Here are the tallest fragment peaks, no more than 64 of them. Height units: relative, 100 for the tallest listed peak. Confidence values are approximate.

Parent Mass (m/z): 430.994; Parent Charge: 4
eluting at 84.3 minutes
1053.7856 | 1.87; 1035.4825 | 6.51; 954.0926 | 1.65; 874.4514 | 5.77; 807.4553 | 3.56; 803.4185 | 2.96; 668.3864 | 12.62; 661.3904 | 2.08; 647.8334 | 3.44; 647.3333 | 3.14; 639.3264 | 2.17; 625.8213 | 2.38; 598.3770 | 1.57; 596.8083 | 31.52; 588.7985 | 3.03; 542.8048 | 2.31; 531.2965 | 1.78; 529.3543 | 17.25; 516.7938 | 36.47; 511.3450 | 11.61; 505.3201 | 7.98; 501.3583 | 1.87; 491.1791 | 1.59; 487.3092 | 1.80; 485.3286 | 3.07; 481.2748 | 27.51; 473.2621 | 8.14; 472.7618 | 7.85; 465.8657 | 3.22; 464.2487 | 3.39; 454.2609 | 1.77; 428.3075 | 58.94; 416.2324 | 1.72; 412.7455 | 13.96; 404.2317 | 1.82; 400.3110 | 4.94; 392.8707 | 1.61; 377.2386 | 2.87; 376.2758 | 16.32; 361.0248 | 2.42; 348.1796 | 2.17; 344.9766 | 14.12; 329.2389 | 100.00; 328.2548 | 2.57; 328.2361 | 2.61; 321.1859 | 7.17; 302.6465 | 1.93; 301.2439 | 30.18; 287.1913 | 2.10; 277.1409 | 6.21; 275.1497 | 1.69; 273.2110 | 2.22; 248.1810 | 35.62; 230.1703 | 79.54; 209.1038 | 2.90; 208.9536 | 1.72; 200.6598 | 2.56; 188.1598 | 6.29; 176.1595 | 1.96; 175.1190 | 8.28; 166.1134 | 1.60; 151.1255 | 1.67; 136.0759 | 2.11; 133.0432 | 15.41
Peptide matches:
* (+229.16)-VVTC(+57.02)AHRYEK(+229.16) (prob. 0.99)
Modified residues: a TMT 6/10/11-plex tag on the N-terminus, carbamidomethylation on C4 and a TMT 6/10/11-plex tag on K10
Molecular formula: C70[13C]8H127N19[15N]2O20S
Calculated mass: 1719.9496 Da
Share of listed intensity explained: 77%
Cleavages seen: 9 of 9
Protein's organism: Homo sapiens
Measured neutral mass: 1719.947 Da
Peaks accounted for: 133.0432 is immonium C(cam), 136.0759 is immonium Y, 209.1038 is int(AH), 230.1703 is cleaved tag, 301.2439 is a1, 321.1859 is y5+++, 329.2389 is b1, 376.2758 is y1, 400.3110 is a2, 404.2317 is y4-NH3++, 412.7455 is y4++, 428.3075 is b2, 472.7618 is y5-NH3++, 473.2621 is y5-NH3++ isotope, 481.2748 is y5++, 487.3092 is y2-H2O, 501.3583 is a3, 505.3201 is y2, 511.3450 is b3-H2O, 516.7938 is y6++, 529.3543 is b3, 596.8083 is y7++, 647.3333 is y8++, 647.8334 is y8++ isotope, 668.3864 is y3, 807.4553 is y4-NH3

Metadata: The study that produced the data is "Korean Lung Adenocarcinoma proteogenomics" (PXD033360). The origin of the sample is Homo sapiens. Sample details: material: lung tissue; clinical group: never-smoker lung adenocarcinoma without EGFR or ALK alteration; extract: tryptic peptides, high-pH reversed-phase fraction, global proteome; fraction: 1. Protein cleavage by trypsin. Which instrument and fragmentation? Q Exactive and HCD.